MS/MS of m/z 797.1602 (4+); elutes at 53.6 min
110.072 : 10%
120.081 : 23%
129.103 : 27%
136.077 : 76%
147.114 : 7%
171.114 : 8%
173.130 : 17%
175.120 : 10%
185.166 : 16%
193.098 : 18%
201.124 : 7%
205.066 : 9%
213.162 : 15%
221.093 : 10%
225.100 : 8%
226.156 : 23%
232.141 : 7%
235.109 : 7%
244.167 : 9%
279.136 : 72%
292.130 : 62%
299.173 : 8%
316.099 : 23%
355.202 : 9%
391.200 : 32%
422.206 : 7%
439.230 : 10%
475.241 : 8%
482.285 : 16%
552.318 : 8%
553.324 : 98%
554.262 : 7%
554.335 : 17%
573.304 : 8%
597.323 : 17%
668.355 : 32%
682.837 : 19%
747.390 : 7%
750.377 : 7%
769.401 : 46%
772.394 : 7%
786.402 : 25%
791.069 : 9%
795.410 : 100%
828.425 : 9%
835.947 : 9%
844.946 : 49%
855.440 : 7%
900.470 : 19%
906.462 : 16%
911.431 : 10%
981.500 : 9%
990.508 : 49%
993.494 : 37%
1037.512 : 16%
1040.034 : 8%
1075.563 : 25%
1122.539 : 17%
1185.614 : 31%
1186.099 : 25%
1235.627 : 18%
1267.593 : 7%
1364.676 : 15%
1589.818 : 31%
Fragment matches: 110.072 [immonium H]; 136.077 [immonium Y]; 171.114 [b2]; 173.130 [int LS-CO]; 175.120 [y1]; 193.098 [int GY-CO]; 201.124 [int LS]; 205.066 [int GM[+15.9949]]; 221.093 [int GY]; 225.100 [int SH]; 226.156 [int PK]; 232.141 [y2]; 235.109 [int YA]; 292.130 [int YQ]; 299.173 [b3]; 355.202 [int PKE]; 391.200 [int VYQ]; 482.285 [y4]; 552.318 [b6-CH4SO]; 553.324 [y5]; 668.355 [y6]; 682.837 [y12^2+]; 769.401 [y7]; 786.402 [y14-H2O^2+]; 795.410 [y14^2+]; 828.425 [y22^3+]; 835.947 [y15-H2O^2+]; 844.946 [y15^2+]; 855.440 [b9-H2O]; 900.470 [y16-NH3^2+]; 906.462 [y8]; 981.500 [y17-H2O^2+]; 990.508 [y17^2+]; 993.494 [y9]; 1040.034 [y18^2+]; 1075.563 [y19^2+]; 1122.539 [y10]; 1185.614 [y21^2+]; 1235.627 [y11]; 1364.676 [y12]; 1589.818 [y14]
Best match: IGQGM[+15.9949]LSIGYAVYQVPKELESHTDAHLGR
Chance of being right: 99%
Runners-up: -
Mods: oxidation on M5
Formula: C140H221N39O44S
Calculated monoisotopic mass: 3184.5975 Da
Share of listed intensity explained: 74%
Cleavages seen: 20 of 28
Source protein: Calpain-8 (CAPN8, A6NHC0)
Position in protein: 424-452
Protein's organism: Homo sapiens
Order taken from the database: I1-G2, G4-S7, G9-Y10, Y13-Q14, P16-K17, H26-L27

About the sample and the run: The specimen is from Homo sapiens. Peptides were generated by digestion with trypsin. Precursor fragmentation: HCD.